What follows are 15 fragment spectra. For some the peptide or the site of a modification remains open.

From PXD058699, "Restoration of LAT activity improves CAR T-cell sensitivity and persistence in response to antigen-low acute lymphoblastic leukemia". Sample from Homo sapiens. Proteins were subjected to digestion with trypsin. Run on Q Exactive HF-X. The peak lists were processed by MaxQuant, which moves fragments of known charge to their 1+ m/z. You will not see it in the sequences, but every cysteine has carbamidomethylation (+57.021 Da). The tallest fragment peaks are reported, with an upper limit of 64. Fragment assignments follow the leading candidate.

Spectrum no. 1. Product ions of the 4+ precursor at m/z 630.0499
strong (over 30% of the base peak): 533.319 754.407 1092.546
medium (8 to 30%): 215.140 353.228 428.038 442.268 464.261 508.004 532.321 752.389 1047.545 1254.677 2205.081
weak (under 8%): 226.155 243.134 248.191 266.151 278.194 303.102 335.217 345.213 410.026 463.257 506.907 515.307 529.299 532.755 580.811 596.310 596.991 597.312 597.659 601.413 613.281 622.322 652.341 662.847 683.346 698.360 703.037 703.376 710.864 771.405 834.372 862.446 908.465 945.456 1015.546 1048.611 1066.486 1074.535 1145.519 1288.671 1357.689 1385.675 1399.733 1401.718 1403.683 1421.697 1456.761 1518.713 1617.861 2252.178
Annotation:
- 345.21: y3
- 442.27: y4
- 529.30: y5
- 771.41: y7
- 908.47: y8
- 1092.55: y10
- 596.31: y11^2
- 1288.67: y12
- 215.14: b2
- 1074.54: y10-H2O
- 1357.69: y13-H3PO4
- 1456.76: y14-H3PO4
- 2205.08: y21-H3PO4
- 945.46: b9-H2O
Rank 1: TLTGPKS(+79.97)PTVS(+79.97)PVPSHNQSPPTK
ID confidence: likely
Next best: TLT(+79.97)GPKSPTVS(+79.97)PVPSHNQSPPTK (long shot)
These differ only in where the modification sits.

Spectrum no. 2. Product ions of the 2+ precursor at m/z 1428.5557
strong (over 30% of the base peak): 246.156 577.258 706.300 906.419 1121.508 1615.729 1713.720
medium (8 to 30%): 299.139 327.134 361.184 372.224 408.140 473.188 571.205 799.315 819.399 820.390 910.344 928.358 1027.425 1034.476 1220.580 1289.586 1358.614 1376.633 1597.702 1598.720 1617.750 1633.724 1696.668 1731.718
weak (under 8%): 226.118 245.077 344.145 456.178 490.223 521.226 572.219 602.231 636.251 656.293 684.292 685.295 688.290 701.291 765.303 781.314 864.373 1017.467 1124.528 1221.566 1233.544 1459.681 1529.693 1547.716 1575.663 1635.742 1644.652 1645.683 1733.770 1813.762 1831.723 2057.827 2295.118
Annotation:
- 246.16: y2
- 361.18: y3
- 490.22: y4
- 577.26: y5
- 706.30: y6
- 906.42: y8
- 1034.48: y9
- 1121.51: y10
- 1220.58: y11
- 1575.66: y14
- 327.13: b2
- 456.18: b3
- 571.21: b4
- 684.29: b5
- 799.32: b6
- 928.36: b7
- 1027.43: b8
- 688.29: y6-H2O
- 1289.59: y12-H3PO4
- 1376.63: y13-H3PO4
- 1731.72: y16-H3PO4
- 910.34: b7-H2O
- 299.14: a2
- 656.29: a5
- 245.08: int ED
- 344.15: int DLD
- 408.14: int YED
- 473.19: int EDLD
- 521.23: int YEDL
Rank 1: YYEDLDEVSS(+79.97)TSS(+79.97)VSQSLESEDAR
ID confidence: toss-up
Next best: YYEDLDEVS(+79.97)STSS(+79.97)VSQSLESEDAR (long shot); YYEDLDEVSST(+79.97)SS(+79.97)VSQSLESEDAR (long shot); YYEDLDEVSS(+79.97)TS(+79.97)SVSQSLESEDAR (long shot)
These differ only in where the modification sits.

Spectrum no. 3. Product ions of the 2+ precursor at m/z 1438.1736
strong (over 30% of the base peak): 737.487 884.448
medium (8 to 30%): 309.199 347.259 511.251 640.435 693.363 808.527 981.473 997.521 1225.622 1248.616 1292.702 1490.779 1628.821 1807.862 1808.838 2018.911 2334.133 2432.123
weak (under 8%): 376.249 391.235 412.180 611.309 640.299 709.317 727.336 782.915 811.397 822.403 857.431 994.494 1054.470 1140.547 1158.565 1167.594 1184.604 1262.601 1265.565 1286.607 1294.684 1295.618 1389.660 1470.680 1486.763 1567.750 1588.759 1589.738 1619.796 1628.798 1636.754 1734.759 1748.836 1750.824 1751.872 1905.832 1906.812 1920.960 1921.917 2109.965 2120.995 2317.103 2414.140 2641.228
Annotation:
- 884.45: y8
- 997.52: y9
- 1225.62: y11
- 1588.76: y14
- 1158.57: b11
- 1490.78: y14-H3PO4
- 1619.80: y15-H3PO4
- 1748.84: y16-H3PO4
- 611.31: b6-NH3
- 811.40: b8-H2O
- 1140.55: b11-H2O
Rank 1: ENLTGINSTVEEPVS(+79.97)PMLPPSAVEER
ID confidence: toss-up

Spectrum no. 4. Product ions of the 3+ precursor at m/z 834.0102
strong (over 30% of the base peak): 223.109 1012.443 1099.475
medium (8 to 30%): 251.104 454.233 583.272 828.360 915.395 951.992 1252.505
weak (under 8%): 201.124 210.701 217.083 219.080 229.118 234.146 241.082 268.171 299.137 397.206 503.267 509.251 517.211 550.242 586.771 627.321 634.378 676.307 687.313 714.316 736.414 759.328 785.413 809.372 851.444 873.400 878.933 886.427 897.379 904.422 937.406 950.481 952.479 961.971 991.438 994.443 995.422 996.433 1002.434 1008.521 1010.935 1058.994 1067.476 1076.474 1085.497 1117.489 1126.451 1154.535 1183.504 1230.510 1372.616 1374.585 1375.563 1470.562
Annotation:
- 234.15: y2
- 397.21: y3
- 454.23: y4
- 583.27: y5
- 714.32: y6
- 828.36: y7
- 915.40: y8
- 1012.44: y9
- 1099.48: y10
- 550.24: y10^2
- 1230.51: y11
- 1374.59: y13
- 251.10: b2
- 759.33: b7
- 1126.45: b10
- 897.38: y8-H2O
- 994.44: y9-H2O
- 995.42: y9-NH3
- 991.44: y19-H3PO4^2
- 1076.47: y21-H3PO4^2
- 1085.50: b11-H3PO4
- 1252.51: b12-H2O
- 586.77: b12-H3PO4^2
- 1470.56: b14-H2O
- 223.11: a2
- 201.12: int SL
- 219.08: int SM
- 299.14: int PSN
- 996.43: y9-NH3 M+1
Rank 1: SYIGSNHS(+79.97)SLGSMSPSNMEGYSK
ID confidence: toss-up
Next best: SYIGS(+79.97)NHSSLGSMSPSNMEGYSK (long shot); SYIGSNHSS(+79.97)LGSMSPSNMEGYSK (long shot)
These differ only in where the modification sits.

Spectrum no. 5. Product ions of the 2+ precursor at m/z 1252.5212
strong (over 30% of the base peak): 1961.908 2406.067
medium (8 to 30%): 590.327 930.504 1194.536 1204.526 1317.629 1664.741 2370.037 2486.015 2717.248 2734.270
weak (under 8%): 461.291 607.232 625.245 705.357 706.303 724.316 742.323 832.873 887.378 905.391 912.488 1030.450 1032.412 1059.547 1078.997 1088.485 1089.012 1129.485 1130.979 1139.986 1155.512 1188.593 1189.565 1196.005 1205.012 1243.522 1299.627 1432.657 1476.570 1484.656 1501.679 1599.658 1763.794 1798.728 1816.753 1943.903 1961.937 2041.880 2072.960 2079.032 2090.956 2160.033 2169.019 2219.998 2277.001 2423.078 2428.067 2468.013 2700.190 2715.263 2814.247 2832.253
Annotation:
- 590.33: y5
- 705.36: y6
- 930.50: y8
- 1059.55: y9
- 1188.59: y10
- 1317.63: y11
- 1432.66: y12
- 1599.66: y13
- 1030.45: y17^2
- 742.32: b7
- 905.39: b8
- 912.49: y8-H2O
- 1299.63: y11-H2O
- 1501.68: y13-H3PO4
- 1664.74: y14-H3PO4
- 832.87: y14-H3PO4^2
- 1961.91: y17-H3PO4
- 2041.88: y17-H2O
- 2090.96: y18-H3PO4
- 2220.00: y19-H3PO4
- 625.25: b6-H2O
- 724.32: b7-H2O
- 887.38: b8-H2O
- 1476.57: b13-H3PO4
- 1816.75: b16-H3PO4
- 1243.52: precursor-H2O^2
Rank 1: EGEEPTVYS(+79.97)DEEEPKDESARK
ID confidence: near certain
Explained intensity: 35%
Bond coverage: 10 of 20

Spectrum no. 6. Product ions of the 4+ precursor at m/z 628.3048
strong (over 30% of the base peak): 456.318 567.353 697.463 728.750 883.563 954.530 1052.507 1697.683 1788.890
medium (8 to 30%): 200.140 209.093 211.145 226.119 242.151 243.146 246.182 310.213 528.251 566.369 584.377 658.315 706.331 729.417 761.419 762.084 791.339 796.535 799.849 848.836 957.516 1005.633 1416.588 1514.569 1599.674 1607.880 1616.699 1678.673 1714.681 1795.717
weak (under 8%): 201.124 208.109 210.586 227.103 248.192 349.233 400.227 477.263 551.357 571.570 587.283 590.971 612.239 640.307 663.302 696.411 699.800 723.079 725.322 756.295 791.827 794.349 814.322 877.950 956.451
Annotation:
- 246.18: y2
- 456.32: y4
- 584.38: y5
- 697.46: y6
- 349.23: y6^2
- 796.54: y7
- 883.56: y8
- 1607.88: y15
- 877.95: y16^2
- 243.15: b2
- 756.30: b7
- 1514.57: b14
- 814.32: b15^2
- 1714.68: b16
- 567.35: y5-NH3
- 226.12: b2-NH3
- 587.28: b6-H3PO4
- 658.32: b7-H3PO4
- 1416.59: b14-H3PO4
- 1616.70: b16-H3PO4
- 848.84: b16-H2O^2
- 1795.72: b17-H2O
- 201.12: int LS
- 211.15: int PI
- 242.15: int IQ
- 310.21: int PIV
Rank 1: NKS(+79.97)TSSAM(+15.99)SGSHQDLSVIQPIVK
ID confidence: toss-up
Next best: NKSTS(+79.97)SAM(+15.99)SGSHQDLSVIQPIVK (long shot); NKST(+79.97)SSAM(+15.99)SGSHQDLSVIQPIVK (long shot); NKSTSS(+79.97)AM(+15.99)SGSHQDLSVIQPIVK (long shot)
These differ only in where the modification sits.

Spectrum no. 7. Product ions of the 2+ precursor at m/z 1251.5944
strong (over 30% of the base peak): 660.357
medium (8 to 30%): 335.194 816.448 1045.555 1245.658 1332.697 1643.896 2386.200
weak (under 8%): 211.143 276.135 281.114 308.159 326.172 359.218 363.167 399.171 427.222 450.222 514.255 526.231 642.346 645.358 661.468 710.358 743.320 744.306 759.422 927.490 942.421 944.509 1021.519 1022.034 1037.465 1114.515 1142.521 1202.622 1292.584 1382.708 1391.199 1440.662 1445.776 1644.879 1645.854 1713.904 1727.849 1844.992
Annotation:
- 335.19: y3
- 450.22: y4
- 660.36: y6
- 759.42: y7
- 816.45: y8
- 944.51: y9
- 1045.56: y10
- 1245.66: y12
- 1332.70: y13
- 1445.78: y14
- 1643.90: y16
- 276.14: b2
- 363.17: b3
- 642.35: y6-H2O
- 927.49: y9-NH3
- 1021.52: y20-H3PO4^2
- 1202.62: precursor-H3PO4^2
- 211.14: int PL
- 326.17: int PLD
- 427.22: int PLDT
- 514.26: int PLDTS
Rank 1: QFSPTMS(+79.97)PTLSSITQGVPLDTSK
ID confidence: likely
Next best: QFSPT(+79.97)MSPTLSSITQGVPLDTSK (long shot)
These differ only in where the modification sits.

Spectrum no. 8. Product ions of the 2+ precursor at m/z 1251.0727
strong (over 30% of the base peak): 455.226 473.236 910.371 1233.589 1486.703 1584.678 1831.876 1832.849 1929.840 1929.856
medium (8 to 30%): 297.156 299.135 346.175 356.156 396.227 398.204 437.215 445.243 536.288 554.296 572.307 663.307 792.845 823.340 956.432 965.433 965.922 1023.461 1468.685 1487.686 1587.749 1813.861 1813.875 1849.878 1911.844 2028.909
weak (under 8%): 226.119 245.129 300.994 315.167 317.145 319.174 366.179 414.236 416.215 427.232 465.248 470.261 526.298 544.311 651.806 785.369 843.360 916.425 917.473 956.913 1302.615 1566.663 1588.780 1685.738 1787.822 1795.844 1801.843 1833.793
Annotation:
- 319.17: y3
- 663.31: y6
- 823.34: y7
- 910.37: y8
- 1023.46: y9
- 1233.59: y11
- 1584.68: y14
- 792.85: y14^2
- 1685.74: y15
- 843.36: y15^2
- 1929.84: y17
- 965.43: y17^2
- 2028.91: y18
- 315.17: b4
- 473.24: b6
- 572.31: b7
- 917.47: b10
- 245.13: y2-NH3
- 1302.62: y12-H3PO4
- 651.81: y12-H3PO4^2
- 1486.70: y14-H3PO4
- 1566.66: y14-H2O
- 1587.75: y15-H3PO4
- 1831.88: y17-H3PO4
- 1911.84: y17-H2O
- 916.43: y17-H3PO4^2
- 956.43: y17-H2O^2
- 956.91: y17-NH3^2
- 226.12: b3-H2O
- 297.16: b4-H2O
- 455.23: b6-H2O
- 554.30: b7-H2O
- 445.24: a6
- 544.31: a7
- 317.15: int SASA
- 346.18: int PFT
Rank 1: GVSASAVPFTPSS(+79.97)PLLSCSQEGSR
ID confidence: near certain
Explained intensity: 68%
Bond coverage: 11 of 23

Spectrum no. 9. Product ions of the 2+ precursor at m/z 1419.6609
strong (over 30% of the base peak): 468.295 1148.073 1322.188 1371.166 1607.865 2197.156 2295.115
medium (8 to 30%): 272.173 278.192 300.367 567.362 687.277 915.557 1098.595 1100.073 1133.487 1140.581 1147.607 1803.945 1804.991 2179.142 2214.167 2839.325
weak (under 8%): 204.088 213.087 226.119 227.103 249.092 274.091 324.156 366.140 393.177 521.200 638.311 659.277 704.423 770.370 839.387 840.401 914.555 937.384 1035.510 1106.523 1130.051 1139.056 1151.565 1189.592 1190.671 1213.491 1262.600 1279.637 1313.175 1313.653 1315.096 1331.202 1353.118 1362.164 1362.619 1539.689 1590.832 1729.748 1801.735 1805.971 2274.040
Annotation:
- 272.17: y2
- 468.30: y4
- 567.36: y5
- 704.42: y6
- 914.56: y8
- 1607.87: y15
- 2214.17: y21
- 1279.64: y23^2
- 1590.83: y15-NH3
- 2197.16: y21-NH3
- 1098.60: y21-H2O^2
- 1189.59: y22-NH3^2
- 937.38: b8-H3PO4
- 1133.49: b10-H3PO4
- 324.16: int PPE
- 915.56: y8 M+1
Rank 1: IS(+79.97)YT(+79.97)PPESPVPSYASSTPLHVPVPR
ID confidence: long shot
Next best: IS(+79.97)YTPPES(+79.97)PVPSYASSTPLHVPVPR (long shot); ISYT(+79.97)PPES(+79.97)PVPSYASSTPLHVPVPR (long shot); IS(+79.97)Y(+79.97)TPPESPVPSYASSTPLHVPVPR (long shot)
These differ only in where the modification sits.

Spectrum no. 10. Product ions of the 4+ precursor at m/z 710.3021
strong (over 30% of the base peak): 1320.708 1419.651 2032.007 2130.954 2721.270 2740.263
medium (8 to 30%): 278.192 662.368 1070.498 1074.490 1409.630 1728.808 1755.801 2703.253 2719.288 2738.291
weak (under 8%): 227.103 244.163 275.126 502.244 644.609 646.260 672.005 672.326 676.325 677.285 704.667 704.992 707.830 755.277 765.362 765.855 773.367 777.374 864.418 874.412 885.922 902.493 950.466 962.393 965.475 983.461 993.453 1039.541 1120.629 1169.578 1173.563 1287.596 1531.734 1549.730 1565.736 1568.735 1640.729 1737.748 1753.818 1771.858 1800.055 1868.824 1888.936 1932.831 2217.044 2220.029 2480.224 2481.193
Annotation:
- 244.16: y2
- 773.37: y7
- 874.41: y8
- 275.13: b2
- 755.28: b6
- 1728.81: y16-H3PO4
Rank 1: HHYDSDEKS(+79.97)ETRENGVTDDLDAPK
ID confidence: toss-up
Next best: HHY(+79.97)DSDEKSETRENGVTDDLDAPK (long shot); HHYDSDEKSET(+79.97)RENGVTDDLDAPK (long shot)
These differ only in where the modification sits.

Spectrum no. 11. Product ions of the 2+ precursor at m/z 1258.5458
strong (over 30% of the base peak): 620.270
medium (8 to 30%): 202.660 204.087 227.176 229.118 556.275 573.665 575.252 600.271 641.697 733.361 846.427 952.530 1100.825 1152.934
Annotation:
- 620.27: y5
- 733.36: y6
- 846.43: y7
- 227.18: b2
- 556.28: y5-CH4SO
- 229.12: int DI
Rank 1: ILLPSFQDS(+79.97)EDDDDILPNM(+15.99)DK
ID confidence: long shot
Next best: ILLPS(+79.97)FQDSEDDDDILPNM(+15.99)DK (long shot)
These differ only in where the modification sits.

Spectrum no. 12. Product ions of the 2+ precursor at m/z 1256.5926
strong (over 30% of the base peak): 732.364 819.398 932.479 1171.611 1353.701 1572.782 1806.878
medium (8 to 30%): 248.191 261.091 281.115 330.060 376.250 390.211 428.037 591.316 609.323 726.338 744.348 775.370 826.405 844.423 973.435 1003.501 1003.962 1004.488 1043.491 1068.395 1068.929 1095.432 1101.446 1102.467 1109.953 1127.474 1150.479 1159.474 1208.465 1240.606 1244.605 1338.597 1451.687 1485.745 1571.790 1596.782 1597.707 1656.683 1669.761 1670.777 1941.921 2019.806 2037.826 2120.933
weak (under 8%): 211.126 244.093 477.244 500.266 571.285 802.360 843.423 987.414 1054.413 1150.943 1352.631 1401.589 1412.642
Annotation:
- 390.21: y3
- 477.24: y4
- 732.36: y7
- 819.40: y8
- 932.48: y9
- 1003.50: y10
- 1171.61: y12
- 1338.60: y13
- 1451.69: y14
- 726.34: y14^2
- 1669.76: y16
- 744.35: b7
- 843.42: b8
- 802.36: y8-NH3
- 1240.61: y13-H3PO4
- 1353.70: y14-H3PO4
- 1571.79: y16-H3PO4
- 826.41: b8-NH3
- 1043.49: b10-H2O
- 1572.78: y16-H3PO4 M+1
Rank 1: SSVDLNQVSMLS(+79.97)PAALSPASSSQR
ID confidence: very likely
Explained intensity: 49%
Bond coverage: 11 of 23

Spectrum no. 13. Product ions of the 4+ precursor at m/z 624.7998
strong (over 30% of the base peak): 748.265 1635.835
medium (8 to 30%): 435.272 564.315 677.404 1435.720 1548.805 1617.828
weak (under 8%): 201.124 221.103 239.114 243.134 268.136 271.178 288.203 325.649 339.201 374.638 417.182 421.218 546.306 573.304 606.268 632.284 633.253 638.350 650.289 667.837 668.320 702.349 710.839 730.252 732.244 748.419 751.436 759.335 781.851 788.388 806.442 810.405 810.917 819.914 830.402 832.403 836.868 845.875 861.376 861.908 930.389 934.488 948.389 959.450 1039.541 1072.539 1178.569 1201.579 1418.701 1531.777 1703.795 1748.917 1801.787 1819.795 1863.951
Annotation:
- 288.20: y2
- 435.27: y3
- 564.32: y4
- 677.40: y5
- 339.20: y5^2
- 806.44: y6
- 1178.57: y9
- 667.84: y10^2
- 1435.72: y11
- 1548.81: y12
- 1635.84: y13
- 1748.92: y14
- 1863.95: y15
- 239.11: b2
- 748.27: b6
- 374.64: b6^2
- 948.39: b8
- 781.85: b13^2
- 845.88: b14^2
- 1819.80: b15
- 271.18: y2-NH3
- 546.31: y4-H2O
- 1418.70: y11-NH3
- 1531.78: y12-NH3
- 1617.83: y13-H2O
- 221.10: b2-H2O
- 421.22: b4-H3PO4
- 268.14: b5-H3PO4^2
- 650.29: b6-H3PO4
- 730.25: b6-H2O
- 325.65: b6-H3PO4^2
- 836.87: b14-H2O^2
- 1801.79: b15-H2O
- 201.12: int LS
- 243.13: int EI
Rank 1: HTS(+79.97)LNDLSLTRDEQEIEFLR
ID confidence: very likely
Explained intensity: 84%
Bond coverage: 14 of 19

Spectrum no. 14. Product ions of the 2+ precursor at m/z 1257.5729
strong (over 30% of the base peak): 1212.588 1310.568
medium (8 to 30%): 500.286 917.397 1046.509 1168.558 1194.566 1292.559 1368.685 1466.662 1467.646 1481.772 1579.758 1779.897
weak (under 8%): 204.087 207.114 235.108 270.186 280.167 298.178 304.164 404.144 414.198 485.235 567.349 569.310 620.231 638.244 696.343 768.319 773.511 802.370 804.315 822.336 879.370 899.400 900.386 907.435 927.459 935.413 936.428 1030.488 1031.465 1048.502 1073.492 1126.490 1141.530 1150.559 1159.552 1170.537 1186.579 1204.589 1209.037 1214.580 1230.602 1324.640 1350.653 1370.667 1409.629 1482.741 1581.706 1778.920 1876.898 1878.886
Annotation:
- 304.16: y2
- 500.29: y4
- 1126.49: y9
- 1310.57: y11
- 1409.63: y12
- 1466.66: y13
- 1579.76: y14
- 1876.90: y17
- 235.11: b2
- 638.24: b6
- 822.34: b8
- 935.41: b9
- 1048.50: b10
- 1204.59: b12
- 569.31: y5-H3PO4
- 879.37: y7-NH3
- 1212.59: y11-H3PO4
- 1292.56: y11-H2O
- 1368.69: y13-H3PO4
- 1481.77: y14-H3PO4
- 1778.92: y17-H3PO4
- 620.23: b6-H2O
- 804.32: b8-H2O
- 917.40: b9-H2O
- 1030.49: b10-H2O
- 1031.47: b10-NH3
- 1186.58: b12-H2O
- 1370.67: b14-H2O
- 207.11: a2
- 280.17: int PSI-H2O
- 298.18: int PSI
- 404.14: int NSDS
- 567.35: int PSIIGV
Rank 1: SFNSDSPSIIGVPSETQTS(+79.97)PVER
ID confidence: very likely
Explained intensity: 71%
Bond coverage: 10 of 22

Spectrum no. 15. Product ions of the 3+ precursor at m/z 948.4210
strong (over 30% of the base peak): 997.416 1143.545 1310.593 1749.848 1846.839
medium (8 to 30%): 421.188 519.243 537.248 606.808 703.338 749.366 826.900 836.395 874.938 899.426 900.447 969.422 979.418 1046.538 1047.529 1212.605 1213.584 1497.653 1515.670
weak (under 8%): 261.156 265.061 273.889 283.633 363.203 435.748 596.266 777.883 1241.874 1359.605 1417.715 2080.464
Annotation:
- 261.16: y3
- 421.19: y4
- 749.37: y8
- 836.40: y9
- 1046.54: y11
- 1310.59: y13
- 1846.84: y19
- 537.25: b6
- 997.42: b10
- 596.27: b12^2
- 1359.61: b14
- 1212.61: y13-H3PO4
- 606.81: y13-H3PO4^2
- 777.88: y17-H3PO4^2
- 874.94: y19-H3PO4^2
- 899.43: b10-H3PO4
- 979.42: b10-H2O
- 1515.67: b16-H2O
- 969.42: a10
- 265.06: int PS(+79.97)
- 363.20: int PPPA
Rank 1: GGPTSHPS(+79.97)PVPPPASSPS(+79.97)PLSGSALCGGK
ID confidence: likely